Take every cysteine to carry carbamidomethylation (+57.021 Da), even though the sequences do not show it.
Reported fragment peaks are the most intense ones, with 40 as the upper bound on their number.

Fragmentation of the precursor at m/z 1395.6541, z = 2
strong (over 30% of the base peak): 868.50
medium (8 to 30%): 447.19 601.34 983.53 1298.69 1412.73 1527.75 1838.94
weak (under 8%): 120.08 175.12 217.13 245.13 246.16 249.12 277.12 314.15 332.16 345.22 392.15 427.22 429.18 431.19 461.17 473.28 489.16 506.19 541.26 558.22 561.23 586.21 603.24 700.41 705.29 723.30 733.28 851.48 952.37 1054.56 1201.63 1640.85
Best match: FEDNPFSDPTIDNPFADPAVQQVAR (prob. 99%)
Elemental formula: C124H180N32O42
Precursor mass error: +0.1 ppm
Cleavages seen: 19 of 24
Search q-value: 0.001
Observed mass: 2789.294 Da
Fragment assignments: {"y1": 175.12, "y2": 246.16, "y3": 345.22, "y4": 473.28, "y5": 601.34, "y6": 700.41, "y8": 868.50, "y9": 983.53, "y10": 1054.56, "y11": 1201.63, "y12": 1298.69, "y13": 1412.73, "y14": 1527.75, "y15": 1640.85, "y17": 1838.94, "b2": 277.12, "b3": 392.15, "b4": 506.19, "b5": 603.24, "b8": 952.37, "y8-NH3": 851.48, "b4-NH3": 489.16, "b5-NH3": 586.21, "b6-NH3": 733.28, "a2": 249.12, "internal PF-CO": 217.13, "internal PF": 245.13, "internal PFS-H2O": 314.15, "internal PFS": 332.16, "internal DPTI": 427.22, "internal PFAD": 431.19, "internal PFSD": 447.19, "internal PTIDN": 541.26, "Imm-F": 120.08}

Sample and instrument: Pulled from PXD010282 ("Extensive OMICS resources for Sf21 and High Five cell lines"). The study's record names Spodoptera frugiperda and Trichoplusia ni. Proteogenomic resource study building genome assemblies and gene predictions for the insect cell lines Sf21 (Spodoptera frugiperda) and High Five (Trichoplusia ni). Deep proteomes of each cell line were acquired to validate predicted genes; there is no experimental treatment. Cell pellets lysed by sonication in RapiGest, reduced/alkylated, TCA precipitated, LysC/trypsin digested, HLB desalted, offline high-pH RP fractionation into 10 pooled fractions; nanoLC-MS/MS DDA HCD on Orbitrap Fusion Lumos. Sample conditions: strain: Sf21; material: cells; extract: tryptic peptides, high pH reversed-phase prefractionated; method: MaxQuant Andromeda peak list, HCD FTMS. The peptides come from proteins digested with trypsin. These are deconvoluted peaks, so an ion of higher charge, the precursor included, can appear at its 1+ m/z.